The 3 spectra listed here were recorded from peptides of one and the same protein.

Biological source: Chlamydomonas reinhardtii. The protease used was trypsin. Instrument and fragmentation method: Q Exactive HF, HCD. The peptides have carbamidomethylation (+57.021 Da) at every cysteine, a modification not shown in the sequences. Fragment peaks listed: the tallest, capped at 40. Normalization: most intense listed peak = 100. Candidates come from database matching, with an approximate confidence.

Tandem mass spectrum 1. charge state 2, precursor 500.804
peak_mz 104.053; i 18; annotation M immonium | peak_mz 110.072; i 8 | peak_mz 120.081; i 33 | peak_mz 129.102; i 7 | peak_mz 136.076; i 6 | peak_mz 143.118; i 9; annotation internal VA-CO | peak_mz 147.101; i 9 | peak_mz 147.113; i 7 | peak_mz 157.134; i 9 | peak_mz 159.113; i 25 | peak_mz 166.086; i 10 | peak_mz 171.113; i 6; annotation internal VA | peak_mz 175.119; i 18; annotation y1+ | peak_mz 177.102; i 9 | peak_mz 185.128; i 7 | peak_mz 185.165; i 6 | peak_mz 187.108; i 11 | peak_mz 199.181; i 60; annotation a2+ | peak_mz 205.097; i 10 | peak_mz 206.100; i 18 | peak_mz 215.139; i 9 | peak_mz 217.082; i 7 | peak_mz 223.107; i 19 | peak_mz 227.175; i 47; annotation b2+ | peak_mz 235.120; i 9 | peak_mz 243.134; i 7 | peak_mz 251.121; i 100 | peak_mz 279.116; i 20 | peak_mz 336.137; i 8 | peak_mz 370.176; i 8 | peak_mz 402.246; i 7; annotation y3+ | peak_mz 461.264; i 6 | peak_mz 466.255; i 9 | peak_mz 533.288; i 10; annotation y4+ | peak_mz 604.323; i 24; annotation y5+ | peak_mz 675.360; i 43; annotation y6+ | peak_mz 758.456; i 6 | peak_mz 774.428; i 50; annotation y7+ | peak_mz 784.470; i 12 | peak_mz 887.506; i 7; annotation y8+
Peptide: LLVAAMLNR
P(correct): 0.99
Close rivals: nothing close

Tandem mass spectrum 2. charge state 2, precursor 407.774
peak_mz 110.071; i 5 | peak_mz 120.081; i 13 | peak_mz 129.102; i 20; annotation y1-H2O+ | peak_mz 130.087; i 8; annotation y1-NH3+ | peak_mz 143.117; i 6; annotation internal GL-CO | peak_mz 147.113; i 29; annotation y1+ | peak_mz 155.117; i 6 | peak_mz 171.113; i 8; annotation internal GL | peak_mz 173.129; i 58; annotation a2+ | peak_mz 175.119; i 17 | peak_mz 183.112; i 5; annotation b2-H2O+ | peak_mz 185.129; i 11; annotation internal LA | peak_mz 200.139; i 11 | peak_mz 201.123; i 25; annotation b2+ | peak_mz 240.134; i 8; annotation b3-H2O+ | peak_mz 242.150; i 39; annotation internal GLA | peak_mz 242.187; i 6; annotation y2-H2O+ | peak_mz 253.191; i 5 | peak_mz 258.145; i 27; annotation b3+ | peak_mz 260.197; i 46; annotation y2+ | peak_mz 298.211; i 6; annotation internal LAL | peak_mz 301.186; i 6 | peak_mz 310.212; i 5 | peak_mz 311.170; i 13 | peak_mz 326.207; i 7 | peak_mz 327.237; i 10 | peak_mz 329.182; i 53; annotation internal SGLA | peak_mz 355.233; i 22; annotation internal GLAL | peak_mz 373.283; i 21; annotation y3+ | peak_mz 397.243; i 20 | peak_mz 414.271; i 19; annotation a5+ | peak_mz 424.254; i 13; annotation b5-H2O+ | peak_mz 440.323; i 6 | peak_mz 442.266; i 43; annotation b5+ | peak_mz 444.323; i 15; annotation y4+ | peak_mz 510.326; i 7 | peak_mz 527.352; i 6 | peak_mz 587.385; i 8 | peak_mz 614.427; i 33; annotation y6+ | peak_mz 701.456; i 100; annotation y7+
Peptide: ISGLALLK
P(correct): 0.99
Close rivals: nothing close

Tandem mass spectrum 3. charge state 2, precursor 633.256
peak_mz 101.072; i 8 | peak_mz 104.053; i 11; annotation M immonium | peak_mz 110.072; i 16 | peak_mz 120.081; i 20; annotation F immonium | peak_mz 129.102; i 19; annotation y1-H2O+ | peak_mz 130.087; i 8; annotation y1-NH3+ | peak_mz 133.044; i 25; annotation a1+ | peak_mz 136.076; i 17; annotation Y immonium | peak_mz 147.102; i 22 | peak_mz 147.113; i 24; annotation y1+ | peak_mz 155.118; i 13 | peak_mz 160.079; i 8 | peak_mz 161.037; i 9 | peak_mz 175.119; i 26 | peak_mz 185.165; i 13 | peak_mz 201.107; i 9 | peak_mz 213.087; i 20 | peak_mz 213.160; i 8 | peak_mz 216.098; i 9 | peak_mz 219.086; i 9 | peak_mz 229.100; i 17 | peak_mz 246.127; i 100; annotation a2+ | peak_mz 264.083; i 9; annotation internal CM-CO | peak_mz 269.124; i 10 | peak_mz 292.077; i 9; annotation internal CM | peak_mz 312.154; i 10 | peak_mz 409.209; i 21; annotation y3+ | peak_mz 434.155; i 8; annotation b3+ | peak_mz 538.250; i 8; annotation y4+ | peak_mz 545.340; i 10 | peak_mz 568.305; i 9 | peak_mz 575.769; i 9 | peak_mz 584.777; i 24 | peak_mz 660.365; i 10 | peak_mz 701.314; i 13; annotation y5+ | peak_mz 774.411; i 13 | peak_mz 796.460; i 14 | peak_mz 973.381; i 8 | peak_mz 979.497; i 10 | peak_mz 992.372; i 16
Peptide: CICMYEFDK
P(correct): 0.99
Close rivals: nothing close

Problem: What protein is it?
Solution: Uncharacterized protein (CHLRE_01g032150v5, A0A2K3E6T1).

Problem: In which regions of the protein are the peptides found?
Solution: CICMYEFDK (195-203), ISGLALLK (462-469), LLVAAMLNR (651-659).

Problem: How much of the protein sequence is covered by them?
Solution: In residues: 26 of 900, or 3%.